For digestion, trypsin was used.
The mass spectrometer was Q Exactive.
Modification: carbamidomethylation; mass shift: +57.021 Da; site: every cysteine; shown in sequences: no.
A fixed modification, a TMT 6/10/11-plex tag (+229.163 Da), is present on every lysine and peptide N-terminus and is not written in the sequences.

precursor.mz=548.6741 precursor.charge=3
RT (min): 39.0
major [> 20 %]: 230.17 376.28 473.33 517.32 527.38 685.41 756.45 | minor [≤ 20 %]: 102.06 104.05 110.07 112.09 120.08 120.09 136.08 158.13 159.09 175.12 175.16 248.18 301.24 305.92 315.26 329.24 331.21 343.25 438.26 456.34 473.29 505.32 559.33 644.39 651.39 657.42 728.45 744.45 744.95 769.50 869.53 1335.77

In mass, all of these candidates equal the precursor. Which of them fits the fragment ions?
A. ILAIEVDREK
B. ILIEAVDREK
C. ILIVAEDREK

Answer: A

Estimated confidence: very high, 99%
Fragment annotation:
immonium E: 102.06
immonium R-NH3: 112.09
cleaved tag: 230.17
a1: 315.26
y3^2: 331.21
b1: 343.25
y1: 376.28
y5^2: 438.26
b2: 456.34
y2: 505.32
b3: 527.38
y7^2: 559.33
y3-NH3: 644.39
y9^2: 651.39
b5: 769.50